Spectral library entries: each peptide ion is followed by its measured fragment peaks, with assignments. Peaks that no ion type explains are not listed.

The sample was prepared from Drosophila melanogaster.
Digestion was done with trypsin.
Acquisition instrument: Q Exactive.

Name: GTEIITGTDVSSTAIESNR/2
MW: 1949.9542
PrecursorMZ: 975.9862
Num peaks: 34
141.065 105 b_2-H2O
159.076 107 b_2
175.119 42 y_1
197.128 27 internal-IT-H2O
215.139 45 internal-IT
243.133 86 internal-EI
270.108 329 b_3-H2O
288.118 440 b_3
373.208 213 a_4
376.192 153 y_3
383.191 94 b_4-H2O
401.202 439 b_4
486.293 115 a_5
496.278 54 b_5-H2O
505.236 213 y_4
514.286 115 b_5
597.326 51 b_6-H2O
615.332 39 b_6
618.320 104 y_5
689.361 46 y_6
790.407 98 y_7
877.437 199 y_8
964.466 443 y_9
966.971 43 parent-H2O++
967.459 48 parent-NH3++
1063.540 271 y_10
1178.562 246 y_11
1279.616 199 y_12
1318.624 91 y_13-H2O
1319.606 37 y_13-NH3
1336.635 796 y_13
1419.669 100 y_14-H2O
1437.680 999 y_14
1550.761 404 y_15
Probability correct: 99%

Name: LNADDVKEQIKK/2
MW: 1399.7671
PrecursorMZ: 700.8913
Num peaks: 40
129.102 999 y_1-H2O
130.086 213 y_1-NH3
147.113 419 y_1
158.092 59 internal-NA-CO
186.087 97 internal-NA
200.139 120 a_2
211.108 181 b_2-NH3
228.134 841 b_2
242.187 64 internal-IK
257.197 77 y_2-H2O
275.207 399 y_2
299.170 173 b_3
302.098 54 internal-ADD
388.291 76 y_3
397.171 69 b_4-NH3
414.199 113 b_4
416.142 80 internal-NADD
436.781 86 y_7++
494.296 92 y_8++
512.200 76 b_5-NH3
516.351 114 y_4
529.221 106 b_5
551.806 103 y_9++
578.323 82 y_10-H2O++
587.328 463 y_10++
635.340 62 y_11-H2O++
635.835 141 y_11-NH3++
644.347 703 y_11++
645.392 265 y_5
691.888 177 parent-H2O++
692.381 288 parent-NH3++
773.487 390 y_6
872.556 309 y_7
987.581 323 y_8
996.461 79 b_9-NH3
1013.488 251 b_9
1102.609 401 y_9
1126.573 301 b_10
1173.646 581 y_10
1254.657 62 b_11
Probability correct: 99%

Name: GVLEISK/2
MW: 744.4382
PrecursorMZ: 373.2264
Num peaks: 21
60.045 11 imm S
72.081 466 imm V
84.045 23 imm E-H2O
84.081 121 imm K-NH3
86.097 542 imm L/I
129.102 999 a_2
130.086 55 y_1-NH3
147.113 181 y_1
157.097 145 b_2
173.128 19 internal-IS-CO
201.123 17 internal-IS
215.139 67 internal-LE-CO
216.134 42 y_2-H2O
234.144 226 y_2
243.134 143 internal-LE
295.181 36 y_5++
347.228 177 y_3
356.219 11 internal-LEI
458.262 41 y_4-H2O
476.272 103 y_4
589.355 236 y_5
Probability correct: 99%

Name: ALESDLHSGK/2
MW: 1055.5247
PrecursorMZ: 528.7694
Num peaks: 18
84.045 46 imm E-H2O
84.081 243 imm K-NH3
86.097 999 imm L/I
102.055 67 imm E
110.071 122 imm H
129.102 503 y_1-H2O
147.113 187 y_1
157.134 745 a_2
185.128 377 b_2
291.166 54 y_3
427.706 135 y_8-H2O++
428.225 152 y_4
493.250 63 y_9++
541.310 55 y_5
656.340 50 y_6
743.366 325 y_7
854.401 69 y_8-H2O
872.412 309 y_8
Probability correct: 99%

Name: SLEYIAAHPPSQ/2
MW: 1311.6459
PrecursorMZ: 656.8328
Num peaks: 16
101.071 82 imm Q
102.055 91 imm E
110.072 74 imm H
136.075 373 imm Y
173.128 695 a_2
201.123 515 b_2
330.166 307 b_3
331.163 64 y_3
428.213 999 y_4
493.228 96 b_4
565.274 115 y_5
636.309 92 y_6
707.347 406 y_7
820.431 186 y_8
983.494 172 y_9
1112.540 78 y_10
Probability correct: 99%